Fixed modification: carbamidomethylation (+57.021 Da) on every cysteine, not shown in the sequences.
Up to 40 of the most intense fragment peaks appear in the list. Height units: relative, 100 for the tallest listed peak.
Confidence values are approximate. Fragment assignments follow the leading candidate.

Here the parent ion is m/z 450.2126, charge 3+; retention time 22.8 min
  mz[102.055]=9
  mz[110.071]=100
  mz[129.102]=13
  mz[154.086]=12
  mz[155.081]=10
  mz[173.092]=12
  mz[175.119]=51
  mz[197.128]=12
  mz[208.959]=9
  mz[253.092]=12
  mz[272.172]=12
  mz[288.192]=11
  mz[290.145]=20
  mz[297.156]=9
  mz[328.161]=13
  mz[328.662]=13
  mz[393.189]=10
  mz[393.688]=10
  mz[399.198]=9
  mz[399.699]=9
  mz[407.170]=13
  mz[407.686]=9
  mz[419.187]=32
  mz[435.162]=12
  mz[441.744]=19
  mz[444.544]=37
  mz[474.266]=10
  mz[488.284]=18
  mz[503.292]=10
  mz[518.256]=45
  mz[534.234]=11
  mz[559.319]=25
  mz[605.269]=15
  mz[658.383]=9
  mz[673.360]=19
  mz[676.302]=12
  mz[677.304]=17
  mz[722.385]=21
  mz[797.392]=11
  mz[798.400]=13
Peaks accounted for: 175.119 = y(1) | 290.145 = y(2) | 419.187 = y(3) | 518.256 = y(4) | 328.161 = y(5)++ | 797.392 = y(7) | 399.198 = y(7)++ | 435.162 = b(4)-H2O | 534.234 = b(5)-H2O | 605.269 = b(6)-H2O | 676.302 = b(7)-H2O | 102.055 = a(1) | 173.092 = a(2) | 253.092 = internal DH | 110.071 = imm(H)
Rank 1: EADHVAAHVEDR - 0.99
Bonds covered: 6 of 11 | Protein: Oxidoreductase (RAM_36210, A0A9R0P3T6) | Taxon: Amycolatopsis mediterranei | Stretches of unproven order: E1-V5

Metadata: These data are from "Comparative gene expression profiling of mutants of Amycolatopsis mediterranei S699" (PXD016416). Derived from Amycolatopsis mediterranei S699. Sample details: material: cells. Proteins were cut into peptides with trypsin. Analysis was carried out on Q Exactive.